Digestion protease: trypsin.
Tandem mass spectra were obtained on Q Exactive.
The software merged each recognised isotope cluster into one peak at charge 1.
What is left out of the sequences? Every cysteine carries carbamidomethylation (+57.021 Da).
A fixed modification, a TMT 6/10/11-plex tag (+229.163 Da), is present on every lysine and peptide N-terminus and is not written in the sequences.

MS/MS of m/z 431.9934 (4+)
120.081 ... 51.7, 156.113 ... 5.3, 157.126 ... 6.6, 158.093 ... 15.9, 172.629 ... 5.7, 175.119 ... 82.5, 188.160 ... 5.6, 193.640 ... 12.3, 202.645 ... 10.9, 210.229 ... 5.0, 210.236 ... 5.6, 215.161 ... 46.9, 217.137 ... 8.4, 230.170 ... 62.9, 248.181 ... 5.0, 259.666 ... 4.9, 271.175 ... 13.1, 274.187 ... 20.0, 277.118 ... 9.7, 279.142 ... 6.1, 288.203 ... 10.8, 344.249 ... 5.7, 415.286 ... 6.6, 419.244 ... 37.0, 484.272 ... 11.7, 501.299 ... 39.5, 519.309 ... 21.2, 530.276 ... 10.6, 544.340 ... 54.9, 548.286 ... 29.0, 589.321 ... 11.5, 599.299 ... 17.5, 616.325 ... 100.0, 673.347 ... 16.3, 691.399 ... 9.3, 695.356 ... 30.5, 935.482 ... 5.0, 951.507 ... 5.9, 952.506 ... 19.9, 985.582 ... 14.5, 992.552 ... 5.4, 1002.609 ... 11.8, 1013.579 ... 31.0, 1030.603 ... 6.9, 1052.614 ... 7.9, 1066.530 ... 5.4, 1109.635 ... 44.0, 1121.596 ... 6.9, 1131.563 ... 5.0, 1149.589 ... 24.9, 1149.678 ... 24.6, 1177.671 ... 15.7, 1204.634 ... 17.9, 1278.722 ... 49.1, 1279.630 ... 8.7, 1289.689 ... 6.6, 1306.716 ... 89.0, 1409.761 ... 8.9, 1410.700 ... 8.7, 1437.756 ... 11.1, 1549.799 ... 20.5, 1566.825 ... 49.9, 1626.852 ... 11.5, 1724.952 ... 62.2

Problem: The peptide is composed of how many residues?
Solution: The peptide is 10 residues long.

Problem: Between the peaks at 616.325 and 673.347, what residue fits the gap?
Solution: The gap equals 57.022 and corresponds to glycine (G), which has a residue mass of 57.021.

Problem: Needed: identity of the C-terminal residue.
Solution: Arginine [R].

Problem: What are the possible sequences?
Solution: RDN[+0.9840]GKFEMIR
How sure: 0.99
Lower-ranked matches: none close

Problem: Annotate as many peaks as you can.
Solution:
ion	m/z
Imm-F	120.081
y1-17	158.093
y1	175.119
b1^2	193.640
cleaved tag	230.170
y2-17	271.175
int FE	277.118
y2	288.203
int GK	415.286
y3	419.244
b2-17	484.272
b2	501.299
y4-18	530.276
y4	548.286
b3-17	599.299
b3	616.325
b4	673.347
int GKFE	691.399
y5	695.356
a5	1002.609
b5-17	1013.579
b5	1030.603
y6	1052.614
y7	1109.635
a6	1149.678
b6	1177.671
a7	1278.722
b7-17	1289.689
b7	1306.716
a8	1409.761
b8	1437.756
precursor	1724.952

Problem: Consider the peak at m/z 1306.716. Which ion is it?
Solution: The ion at m/z 1306.716 is b7, corresponding to the first 7 residues (RDNGKFE), charge 1+.

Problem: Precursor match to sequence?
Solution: The expected m/z is 431.9934, making the error 0.0 ppm.

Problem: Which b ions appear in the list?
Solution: b1, b2, b3, b4, b5, b6, b7 and b8.